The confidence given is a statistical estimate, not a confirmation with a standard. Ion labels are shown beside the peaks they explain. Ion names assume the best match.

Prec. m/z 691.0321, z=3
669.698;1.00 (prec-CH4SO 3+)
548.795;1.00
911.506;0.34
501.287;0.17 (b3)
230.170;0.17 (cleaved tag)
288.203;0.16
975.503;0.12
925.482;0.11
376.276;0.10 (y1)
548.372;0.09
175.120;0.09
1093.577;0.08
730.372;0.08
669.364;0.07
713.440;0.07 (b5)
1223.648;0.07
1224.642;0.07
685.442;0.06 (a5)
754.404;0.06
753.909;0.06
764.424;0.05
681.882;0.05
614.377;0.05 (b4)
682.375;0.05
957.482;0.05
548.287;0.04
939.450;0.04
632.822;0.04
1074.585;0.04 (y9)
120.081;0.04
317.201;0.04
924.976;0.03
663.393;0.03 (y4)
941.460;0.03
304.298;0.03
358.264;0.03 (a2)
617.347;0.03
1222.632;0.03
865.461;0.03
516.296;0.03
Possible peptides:
#1 [TMT6plex]-GVDIVM[Oxidation]DPLGGSDTAK[TMT6plex] and a sodium ion in place of a proton (+21.982 Da), position not fixed by the fragments (confidence 0.40)

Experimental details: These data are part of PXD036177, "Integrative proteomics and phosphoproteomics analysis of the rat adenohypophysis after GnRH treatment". organism=Rattus norvegicus. The sample: material: adenohypophysis; multiplexed conditions: negative control and GnRH (gonadorelin) treated. The enzyme used for digestion was trypsin. Fragmentation was carried out by HCD, with Q Exactive HF as the instrument.